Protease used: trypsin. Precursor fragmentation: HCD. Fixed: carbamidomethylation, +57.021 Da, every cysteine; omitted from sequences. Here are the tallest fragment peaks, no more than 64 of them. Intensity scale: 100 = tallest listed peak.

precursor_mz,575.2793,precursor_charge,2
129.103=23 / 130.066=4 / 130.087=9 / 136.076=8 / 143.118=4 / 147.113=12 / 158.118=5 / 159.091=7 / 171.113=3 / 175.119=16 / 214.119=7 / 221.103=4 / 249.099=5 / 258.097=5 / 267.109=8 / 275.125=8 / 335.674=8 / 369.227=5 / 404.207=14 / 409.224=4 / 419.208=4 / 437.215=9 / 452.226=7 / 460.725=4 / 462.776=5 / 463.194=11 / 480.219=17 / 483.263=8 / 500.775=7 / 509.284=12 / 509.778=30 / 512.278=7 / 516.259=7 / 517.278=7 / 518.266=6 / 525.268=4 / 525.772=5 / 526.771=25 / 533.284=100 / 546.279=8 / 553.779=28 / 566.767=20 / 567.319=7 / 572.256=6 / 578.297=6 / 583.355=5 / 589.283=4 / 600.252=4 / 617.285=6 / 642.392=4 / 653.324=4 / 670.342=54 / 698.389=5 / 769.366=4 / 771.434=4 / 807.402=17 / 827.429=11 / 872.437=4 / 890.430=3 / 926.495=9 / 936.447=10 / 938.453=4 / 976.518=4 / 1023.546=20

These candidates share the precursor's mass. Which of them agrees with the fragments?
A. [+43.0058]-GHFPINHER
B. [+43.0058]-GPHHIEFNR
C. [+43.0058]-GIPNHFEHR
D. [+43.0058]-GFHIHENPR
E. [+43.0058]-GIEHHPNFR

E, sequence [+43.0058]-GIEHHPNFR.

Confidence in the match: confident
Peak identities: 175.119 y(1), 214.119 b(2), 249.099 int EH-H2O, 267.109 int EH, 275.125 int HH, 335.674 y(5)^2+, 404.207 y(6)^2+, 419.208 y(3)-NH3, 452.226 a(4), 480.219 b(4), 516.259 y(4)-NH3, 525.268 y(8)^2+, 525.772 y(8)^2+ M+1, 533.284 y(4), 566.767 p-NH3^2+, 589.283 a(5), 617.285 b(5), 670.342 y(5), 807.402 y(6), 936.447 y(7)